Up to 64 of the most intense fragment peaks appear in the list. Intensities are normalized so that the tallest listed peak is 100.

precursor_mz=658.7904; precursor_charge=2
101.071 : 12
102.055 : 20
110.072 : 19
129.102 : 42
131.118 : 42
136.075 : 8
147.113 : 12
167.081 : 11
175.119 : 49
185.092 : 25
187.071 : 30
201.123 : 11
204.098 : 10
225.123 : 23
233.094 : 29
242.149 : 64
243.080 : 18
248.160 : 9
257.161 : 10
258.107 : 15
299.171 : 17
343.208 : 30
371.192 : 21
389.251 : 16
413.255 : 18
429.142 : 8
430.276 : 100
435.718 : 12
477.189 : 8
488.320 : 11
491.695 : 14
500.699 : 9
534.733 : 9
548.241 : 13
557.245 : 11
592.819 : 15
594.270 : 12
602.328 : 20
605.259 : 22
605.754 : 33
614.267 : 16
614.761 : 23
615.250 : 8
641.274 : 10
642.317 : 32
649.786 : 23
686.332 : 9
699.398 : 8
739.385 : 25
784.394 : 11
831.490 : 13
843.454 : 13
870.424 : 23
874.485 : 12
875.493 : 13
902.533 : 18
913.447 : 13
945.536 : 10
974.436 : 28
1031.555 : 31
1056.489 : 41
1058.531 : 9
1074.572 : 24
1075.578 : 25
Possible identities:
1. EMGEMHRELNA - very high
Mods: none | Mass error: +1.0 ppm | Bonds covered: 8 of 10 | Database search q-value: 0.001 | From protein: Epithelial cell adhesion molecule (EPCAM, P16422)
Peaks accounted for:
m/z 102.06: a1
m/z 110.07: immonium H
m/z 187.07: y2-NH3
m/z 204.10: y2
m/z 233.09: a2
m/z 243.08: b2-H2O
m/z 299.17: y3-H2O
m/z 429.14: b4-H2O
m/z 435.72: y7++
m/z 491.70: b8-H2O++
m/z 500.70: b8++
m/z 548.24: b9-H2O++
m/z 557.25: b9++
m/z 594.27: y10++
m/z 602.33: y5
m/z 605.26: b10-H2O++
m/z 605.75: b10-NH3++
m/z 614.27: b10++
m/z 649.79: prec-H2O++
m/z 739.39: y6
m/z 870.42: y7
m/z 1056.49: y9

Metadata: Species in the dataset: Homo sapiens and Mus musculus. The sample was digested using trypsin. Instrument = Q Exactive.